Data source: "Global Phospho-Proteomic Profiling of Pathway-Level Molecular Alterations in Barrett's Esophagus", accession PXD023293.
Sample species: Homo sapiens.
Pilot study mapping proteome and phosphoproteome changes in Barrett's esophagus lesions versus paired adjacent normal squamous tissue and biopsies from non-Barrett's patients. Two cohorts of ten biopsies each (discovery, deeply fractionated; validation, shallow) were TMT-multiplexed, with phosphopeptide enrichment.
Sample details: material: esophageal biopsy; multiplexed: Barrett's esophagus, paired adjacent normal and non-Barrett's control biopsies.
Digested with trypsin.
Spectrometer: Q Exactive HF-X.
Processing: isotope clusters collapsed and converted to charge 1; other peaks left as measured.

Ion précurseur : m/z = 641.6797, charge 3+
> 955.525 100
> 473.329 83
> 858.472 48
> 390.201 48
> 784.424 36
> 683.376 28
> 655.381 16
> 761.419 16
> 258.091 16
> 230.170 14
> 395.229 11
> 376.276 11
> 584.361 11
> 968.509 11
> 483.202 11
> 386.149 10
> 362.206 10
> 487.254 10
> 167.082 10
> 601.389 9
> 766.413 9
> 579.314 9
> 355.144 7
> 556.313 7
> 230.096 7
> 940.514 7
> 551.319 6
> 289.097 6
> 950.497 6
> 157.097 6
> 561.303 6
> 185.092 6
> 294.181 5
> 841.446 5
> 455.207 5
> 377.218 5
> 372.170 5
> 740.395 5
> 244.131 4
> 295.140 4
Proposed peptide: [+229.1629]-C[+57.0215]PPVTPSPPC[+57.0215]QPK[+229.1629]
Confidence in the match: 0.99
Mods: a TMT 6/10/11-plex tag on the N-terminus, carbamidomethylation on C1, carbamidomethylation on C10 and a TMT 6/10/11-plex tag on K13; Elemental formula: C79[13C]8H141N19[15N]2O23S2; Theoretical neutral mass: 1922.0160 Da; Precursor mass error: +0.7 ppm; Explained intensity: 94%; Bond coverage: 10 of 12; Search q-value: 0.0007; Residues whose order the peaks leave open: P3-V4, P6-S7
Assignments: int(PS-CO) at 157.097; int(PS-H2O) at 167.082; int(PS) at 185.092; int(PC[+57.0215]-CO) at 230.096; tag ion at 230.170; int(PC[+57.0215]) at 258.091; int(C[+57.0215]Q) at 289.097; int(PPV) at 294.181; int(PPC[+57.0215]) at 355.144; a1 at 362.206; y1 at 376.276; int(PC[+57.0215]Q) at 386.149; b1 at 390.201; int(PPVT) at 395.229; y2 at 473.329; int(PPC[+57.0215]Q) at 483.202; b2 at 487.254; a3 at 556.313; y8-H2O 2+ at 561.303; int(PPVTPS) at 579.314; y3-NH3 at 584.361; y3 at 601.389; a4 at 655.381; b4 at 683.376; y4 at 761.419; b5-H2O at 766.413; b5 at 784.424; y5-NH3 at 841.446; y5 at 858.472; a7 at 940.514; b7-H2O at 950.497; y6 at 955.525; b7 at 968.509